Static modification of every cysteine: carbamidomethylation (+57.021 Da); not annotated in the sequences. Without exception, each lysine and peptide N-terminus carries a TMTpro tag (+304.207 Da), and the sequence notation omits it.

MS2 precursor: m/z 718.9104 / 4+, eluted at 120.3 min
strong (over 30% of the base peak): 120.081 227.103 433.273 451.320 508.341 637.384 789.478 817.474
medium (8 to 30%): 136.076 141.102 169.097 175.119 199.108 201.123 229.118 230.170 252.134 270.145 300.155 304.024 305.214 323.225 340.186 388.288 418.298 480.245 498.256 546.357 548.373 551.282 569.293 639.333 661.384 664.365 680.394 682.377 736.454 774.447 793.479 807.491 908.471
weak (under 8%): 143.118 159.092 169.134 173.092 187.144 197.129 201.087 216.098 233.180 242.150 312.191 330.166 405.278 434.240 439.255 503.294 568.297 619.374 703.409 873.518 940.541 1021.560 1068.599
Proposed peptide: QLDGVPATIDALPEIVEAVEGK - 90%
Mods: only the fixed ones | Elemental formula: C116[13C]14H216N26[15N]4O41 | Calculated monoisotopic mass: 2871.6090 Da | Precursor error: +1.2 ppm | Bonds covered: 9 of 21 | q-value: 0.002 | Protein: 2-Hydroxyacid oxidase 1 (Hao1, B0BNF9) | Residues: 264-285 | Organism: Rattus norvegicus | Precursor neutral mass: 2871.612 Da | Residues the ladder does not order: G4-V5, P6-E17
Fragment matches: {"internal PAT-H2O": 252.13, "internal PAT": 270.15, "internal IDA": 300.16, "cleaved tag": 305.21, "internal TID": 330.17, "internal LPE": 340.19, "a1": 405.28, "b1": 433.27, "internal PEIV": 439.26, "y1": 451.32, "internal PATID": 498.26, "y2": 508.34, "b2": 546.36, "internal PEIVE": 568.30, "internal PATIDA": 569.29, "y3-H2O": 619.37, "y3": 637.38, "internal PEIVEA": 639.33, "b3": 661.38, "y4": 736.45, "y5-H2O": 789.48, "y5": 807.49, "b5": 817.47, "b8-H2O": 1068.60}

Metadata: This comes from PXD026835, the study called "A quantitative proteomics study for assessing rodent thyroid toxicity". Sample organism: Rattus norvegicus. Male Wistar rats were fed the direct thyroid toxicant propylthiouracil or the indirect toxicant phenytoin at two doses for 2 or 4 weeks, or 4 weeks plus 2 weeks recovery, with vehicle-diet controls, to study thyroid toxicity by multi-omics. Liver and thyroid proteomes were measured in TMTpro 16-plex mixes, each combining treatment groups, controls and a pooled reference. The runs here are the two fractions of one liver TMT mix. Sample details: strain: Wistar (RjHan:WI), male; material: liver; fraction: 2. The digest was prepared with trypsin. MS2 spectra: HCD, acquired on Q Exactive HF.